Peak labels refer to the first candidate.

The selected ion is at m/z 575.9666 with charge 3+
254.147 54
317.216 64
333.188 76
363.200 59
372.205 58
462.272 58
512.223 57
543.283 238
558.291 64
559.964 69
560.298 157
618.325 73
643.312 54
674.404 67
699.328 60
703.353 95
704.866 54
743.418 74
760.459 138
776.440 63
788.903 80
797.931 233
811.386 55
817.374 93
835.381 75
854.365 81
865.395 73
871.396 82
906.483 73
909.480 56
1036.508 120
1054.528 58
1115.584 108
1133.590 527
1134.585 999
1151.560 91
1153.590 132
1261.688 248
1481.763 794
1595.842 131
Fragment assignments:
317.22: y3
560.30: y5
1133.59: y10
1261.69: y11
1481.76: y13
797.93: y14²⁺
543.28: y5-NH3
372.21: y7-NH3²⁺
1115.58: y10-H2O
558.29: y10-H2O²⁺
462.27: internal-LGYK
Shortlist:
- MLGYKPEFSLQDGLK (90%)
Mods: none
Theoretical neutral mass: 1724.8807 Da
Error: -1.6 ppm
Matched intensity: 44%
Bonds covered: 6 of 14
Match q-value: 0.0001
Neutral mass: 1724.878 Da
Order not shown by the fragments: G3-Y4, P6-L10, Q11-D12, G13-K15

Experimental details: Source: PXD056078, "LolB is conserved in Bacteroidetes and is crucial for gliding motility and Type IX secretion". The specimen is from Flavobacterium johnsoniae. Digestion protease: trypsin. Data were collected on timsTOF Pro.